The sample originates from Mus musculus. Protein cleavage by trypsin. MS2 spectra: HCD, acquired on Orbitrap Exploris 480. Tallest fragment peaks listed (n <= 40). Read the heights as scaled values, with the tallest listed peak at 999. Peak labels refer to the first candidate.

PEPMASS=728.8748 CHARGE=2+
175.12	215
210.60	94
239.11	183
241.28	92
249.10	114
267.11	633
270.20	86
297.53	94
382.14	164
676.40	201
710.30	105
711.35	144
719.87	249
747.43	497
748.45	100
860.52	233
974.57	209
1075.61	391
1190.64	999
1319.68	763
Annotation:
mz,ion
175.12,y1 +R
676.40,y6
747.43,y7 +A
860.52,y8 +L
1075.61,y10 +TN
1190.64,y11 +D
1319.68,y12 +E
267.11,b2 +HE
382.14,b3 +D
249.10,b2-H2O
239.11,a2
719.87,prec-H2O++
Sequences that fit:
1) HEDTNLASSTLLR - 80%
2) HEDTNLASSTILR - 15%
Neutral mass: 1455.735 Da